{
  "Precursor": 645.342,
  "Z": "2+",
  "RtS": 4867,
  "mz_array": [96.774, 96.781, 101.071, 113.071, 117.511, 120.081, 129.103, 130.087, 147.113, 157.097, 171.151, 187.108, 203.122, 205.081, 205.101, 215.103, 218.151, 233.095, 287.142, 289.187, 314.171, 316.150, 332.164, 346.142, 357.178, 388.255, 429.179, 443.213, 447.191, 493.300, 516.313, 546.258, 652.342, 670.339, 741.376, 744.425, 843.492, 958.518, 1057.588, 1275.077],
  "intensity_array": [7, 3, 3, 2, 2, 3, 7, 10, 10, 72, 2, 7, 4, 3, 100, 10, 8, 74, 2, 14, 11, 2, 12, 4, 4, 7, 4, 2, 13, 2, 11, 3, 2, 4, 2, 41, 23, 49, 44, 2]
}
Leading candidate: TMVDVVEQVAAK, almost certain
Modified residues: none | Formula: C55H96N14O19S | Bond coverage: 9 of 11 | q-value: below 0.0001 | Precursor neutral mass: 1288.669 Da | Order not shown by the fragments: T1-M2, V6-E7
Explained peaks: y1 (147.113), y2 (218.151), y3 (289.187), y4 (388.255), y5 (516.313), y7 (744.425), y8 (843.492), y9 (958.518), y10 (1057.588), b2 (233.095), b3 (332.164), b4 (447.191), b5 (546.258), y1-H2O (129.103), y1-NH3 (130.087), b4-H2O (429.179), a2 (205.101), VD-CO internal (187.108), VD internal (215.103), VDV internal (314.171), MVD internal (346.142), VEQ internal (357.178), DVVE internal (443.213), Imm-Q (101.071)

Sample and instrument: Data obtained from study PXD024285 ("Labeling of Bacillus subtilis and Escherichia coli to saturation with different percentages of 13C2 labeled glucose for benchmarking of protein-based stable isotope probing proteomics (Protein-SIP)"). Species listed for the study: Escherichia coli and Bacillus subtilis subsp. subtilis 6051-HGW. Cleavage enzyme: trypsin. How were the spectra acquired? On Q Exactive Plus, using HCD.